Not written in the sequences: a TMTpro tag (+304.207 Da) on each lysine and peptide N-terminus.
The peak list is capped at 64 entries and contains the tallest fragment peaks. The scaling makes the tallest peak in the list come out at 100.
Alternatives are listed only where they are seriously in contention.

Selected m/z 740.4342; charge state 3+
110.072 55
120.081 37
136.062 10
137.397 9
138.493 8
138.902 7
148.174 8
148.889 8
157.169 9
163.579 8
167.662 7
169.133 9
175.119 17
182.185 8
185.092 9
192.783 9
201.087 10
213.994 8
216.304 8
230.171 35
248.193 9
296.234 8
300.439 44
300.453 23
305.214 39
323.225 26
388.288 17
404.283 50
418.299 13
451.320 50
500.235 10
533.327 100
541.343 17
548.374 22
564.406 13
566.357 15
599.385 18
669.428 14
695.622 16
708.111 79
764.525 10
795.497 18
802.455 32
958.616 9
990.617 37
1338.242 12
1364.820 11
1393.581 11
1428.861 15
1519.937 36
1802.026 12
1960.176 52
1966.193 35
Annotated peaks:
* 305.214 = tag ion
* 418.299 = b1
* 451.320 = y1
* 533.327 = b2
* 564.406 = y2
* 566.357 = b5-H3PO4(2+)
* 764.525 = y4
* 990.617 = y6
Matches:
* IDPS(ph)KPESILK: 0.99
PTMs: phosphorylation on S4
Theoretical neutral mass: 2218.2796 Da
Error: +0.5 ppm
Share of listed intensity explained: 24%
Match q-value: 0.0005
Organism: Homo sapiens
Stretches of unproven order: P3-K5, P6-E7, S8-I9

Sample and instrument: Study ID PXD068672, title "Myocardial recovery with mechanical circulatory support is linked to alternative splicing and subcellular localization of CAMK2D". Source organism: Homo sapiens. The study looks for molecular signatures of myocardial recovery after left ventricular assist device (LVAD) support in heart failure. Paired pre- and post-LVAD left ventricular samples from responders and non-responders, plus non-failing control hearts, were profiled by TMTpro quantitative proteomics and phosphoproteomics. Sample details: material: left ventricular myocardium. The digestion used trypsin. Data were collected on Q Exactive HF-X. Fragment peaks have been charge-reduced to 1+ wherever their charge could be determined.